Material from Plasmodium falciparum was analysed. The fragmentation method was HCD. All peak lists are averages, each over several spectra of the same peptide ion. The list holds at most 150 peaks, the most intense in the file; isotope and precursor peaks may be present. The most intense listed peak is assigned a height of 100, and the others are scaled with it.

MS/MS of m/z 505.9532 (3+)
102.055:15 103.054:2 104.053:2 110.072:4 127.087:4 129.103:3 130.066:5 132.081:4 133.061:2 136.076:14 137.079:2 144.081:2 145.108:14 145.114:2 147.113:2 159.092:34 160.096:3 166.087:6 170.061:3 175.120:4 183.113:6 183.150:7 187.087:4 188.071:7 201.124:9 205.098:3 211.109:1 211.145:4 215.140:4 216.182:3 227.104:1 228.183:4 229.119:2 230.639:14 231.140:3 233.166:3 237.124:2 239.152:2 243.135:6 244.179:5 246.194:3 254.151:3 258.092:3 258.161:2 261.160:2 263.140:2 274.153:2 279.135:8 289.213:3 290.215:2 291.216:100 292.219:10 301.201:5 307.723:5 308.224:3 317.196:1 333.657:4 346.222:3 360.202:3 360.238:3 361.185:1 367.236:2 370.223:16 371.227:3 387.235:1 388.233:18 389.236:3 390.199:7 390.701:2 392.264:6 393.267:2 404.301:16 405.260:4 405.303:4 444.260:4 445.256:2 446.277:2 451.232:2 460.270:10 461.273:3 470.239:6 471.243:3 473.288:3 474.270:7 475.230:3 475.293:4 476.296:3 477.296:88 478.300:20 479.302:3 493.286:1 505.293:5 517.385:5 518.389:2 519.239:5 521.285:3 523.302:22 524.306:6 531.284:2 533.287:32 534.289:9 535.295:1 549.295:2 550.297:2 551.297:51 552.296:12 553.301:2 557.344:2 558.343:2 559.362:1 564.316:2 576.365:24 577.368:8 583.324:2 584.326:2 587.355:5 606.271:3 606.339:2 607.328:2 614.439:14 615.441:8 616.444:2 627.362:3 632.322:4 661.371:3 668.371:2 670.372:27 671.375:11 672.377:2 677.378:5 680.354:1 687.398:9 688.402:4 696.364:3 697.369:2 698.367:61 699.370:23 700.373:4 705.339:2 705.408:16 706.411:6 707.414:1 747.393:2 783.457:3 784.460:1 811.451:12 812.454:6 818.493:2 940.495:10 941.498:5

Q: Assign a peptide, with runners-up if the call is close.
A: (+144.10)-VGSYFIEVWK(+144.10) (very high)

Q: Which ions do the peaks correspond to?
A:
  291.216 y1
  477.296 y2
  698.367 b5
  551.297 b4
  159.092 imm(W)
  533.287 b4-H2O
  670.372 a5
  576.365 y3
  699.370 b5 M+1
  523.302 a4
  478.300 y2 M+1
  388.233 b3
  370.223 b3-H2O
  705.408 y4
  102.055 imm(E)
  136.076 imm(Y)
  230.639 y2-NH3++
  145.108 intact tag
  811.451 b6
  552.296 b4 M+1
  671.375 a5 M+1
  292.219 y1 M+1
  940.495 b7
  460.270 y2-NH3
  687.398 y4-H2O
  534.289 b4-H2O M+1
  201.124 internal EV-CO
  577.368 y3 M+1
  390.199 internal FIE
  243.135 internal IE
  812.454 b6 M+1
  706.411 y4 M+1
  524.306 a4 M+1
  244.179 b1
  301.201 b2
  941.498 b7 M+1
  700.373 b5 M+2
  215.140 internal IE-CO
  688.402 y4-H2O M+1
  160.096 imm(W) M+1
  360.238 a3
  461.273 y2-NH3 M+1
  231.140 y2-NH3++ M+1
  233.166 internal FI-CO
  216.182 a1
  783.457 a6
  389.236 b3 M+1
  479.302 y2 M+2
  371.227 b3-H2O M+1
  239.152 y2++
  672.377 a5 M+2
  229.119 internal EV
  818.493 y5
  553.301 b4 M+2
  261.160 internal FI
  137.079 imm(Y) M+1
  680.354 b5-H2O
  535.295 b4-H2O M+2
  707.414 y4 M+2
  784.460 a6 M+1
  211.109 internal EV-H2O

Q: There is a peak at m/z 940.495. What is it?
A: The ion b7 accounts for m/z 940.495: the first 7 residues (VGSYFIE), charge 1+.

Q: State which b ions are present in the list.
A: b1, b2, b3, b4, b5, b6 and b7.